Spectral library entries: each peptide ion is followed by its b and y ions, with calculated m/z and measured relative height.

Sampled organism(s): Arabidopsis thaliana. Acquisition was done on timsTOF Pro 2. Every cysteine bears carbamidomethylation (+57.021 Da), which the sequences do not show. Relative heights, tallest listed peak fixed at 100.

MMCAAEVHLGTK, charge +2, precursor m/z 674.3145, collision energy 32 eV
423.119 <100> b3
555.325 <45> y5
654.393 <76> y6
694.236 <57> b6
783.436 <48> y7
793.304 <59> b7
854.473 <67> y8
925.510 <27> y9
1043.447 <64> b9
1085.541 <53> y10
1216.581 <19> y11

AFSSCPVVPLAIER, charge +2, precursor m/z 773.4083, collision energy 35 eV
306.145 <30> b3
417.246 <49> y3
488.283 <46> y4
553.208 <68> b5
601.367 <37> y5
698.420 <87> y6
749.329 <28> b7
797.488 <4> y7
848.397 <46> b8
896.556 <36> y8
993.609 <100> y9
1058.534 <5> b10
1153.640 <35> y10
1240.672 <24> y11

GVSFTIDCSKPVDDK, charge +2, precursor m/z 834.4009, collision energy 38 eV
262.140 <58> y2
476.235 <63> y4
492.245 <42> b5
573.288 <100> y5
720.356 <36> b7
788.415 <41> y7
880.387 <39> b8
948.445 <29> y8
967.419 <30> b9
1063.472 <37> y9
1095.514 <38> b10
1176.557 <31> y10
1277.604 <12> y11
1406.662 <23> b13

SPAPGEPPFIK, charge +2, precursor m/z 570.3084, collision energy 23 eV
256.129 <51> b3
539.246 <32> b6
601.371 <40> y5
733.352 <31> b8
787.435 <33> y7
880.420 <26> b9
884.488 <100> y8
955.525 <52> y9
993.504 <18> b10

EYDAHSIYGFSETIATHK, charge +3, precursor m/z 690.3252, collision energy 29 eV
400.219 <52> y7++
479.177 <78> b4
518.722 <71> b9++
545.780 <83> y10++
569.341 <42> y5
670.388 <34> y6
727.370 <59> y13++
795.899 <100> y14++
886.463 <38> y8
1183.505 <44> b10
1399.580 <27> b12

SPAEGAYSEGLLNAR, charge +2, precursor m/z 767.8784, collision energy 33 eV
256.129 <100> b3
513.230 <96> b6
643.389 <29> y6
676.294 <84> b7
772.431 <75> y7
1022.527 <63> y9
1150.585 <47> y11

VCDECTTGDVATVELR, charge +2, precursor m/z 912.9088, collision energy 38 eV
417.246 <100> y3
504.176 <47> b4
664.207 <56> b5
688.399 <46> y6
787.467 <32> y7
866.302 <48> b7
902.494 <85> y8
959.516 <59> y9
1060.563 <53> y10
1137.419 <41> b10
1161.611 <44> y11
1565.711 <26> y14